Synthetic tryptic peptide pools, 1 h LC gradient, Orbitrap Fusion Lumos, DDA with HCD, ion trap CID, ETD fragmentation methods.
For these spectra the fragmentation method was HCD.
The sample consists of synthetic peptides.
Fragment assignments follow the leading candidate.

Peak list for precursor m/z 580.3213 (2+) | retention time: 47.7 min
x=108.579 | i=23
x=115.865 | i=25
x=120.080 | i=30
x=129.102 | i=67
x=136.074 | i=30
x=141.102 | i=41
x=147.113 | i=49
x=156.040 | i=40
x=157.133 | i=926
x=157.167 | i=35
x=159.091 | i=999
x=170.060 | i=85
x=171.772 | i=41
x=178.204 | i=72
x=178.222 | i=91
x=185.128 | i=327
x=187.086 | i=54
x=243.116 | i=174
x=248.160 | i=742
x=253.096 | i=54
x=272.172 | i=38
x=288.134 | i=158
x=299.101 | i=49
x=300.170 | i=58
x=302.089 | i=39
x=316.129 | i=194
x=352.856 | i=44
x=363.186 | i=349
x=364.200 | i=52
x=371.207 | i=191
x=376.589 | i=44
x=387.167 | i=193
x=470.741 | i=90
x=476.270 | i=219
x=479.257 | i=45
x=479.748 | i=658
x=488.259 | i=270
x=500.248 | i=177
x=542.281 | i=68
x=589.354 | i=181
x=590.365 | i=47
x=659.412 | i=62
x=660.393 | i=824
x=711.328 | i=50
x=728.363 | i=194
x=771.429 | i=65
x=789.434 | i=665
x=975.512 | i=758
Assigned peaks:
W immonium 159.091
a2 157.133
y6 660.393
y8 975.512
y2 248.160
y7 789.434
y8-NH3(2+) 479.748
y3 363.186
b2 185.128
y8(2+) 488.259
y4 476.270
int(WE) 316.129
int(WEA) 387.167
b3 371.207
y5 589.354
b4 500.248
int(WE-CO) 288.134
y1-H2O 129.102
y7-H2O 771.429
int(LW) 300.170
y1 147.113
y5 isotope 590.365
y8-H2O(2+) 479.257
int(LW-CO) 272.172
Best candidate: ALWEALLN[Deamidated]TK
Certainty: 0.99
Chemical formula: C54H86N12O16; Error: -0.4 ppm; Cleavages seen: 8 of 9; Neutral mass: 1158.628 Da; Order not fixed by the main ion series: A1-L2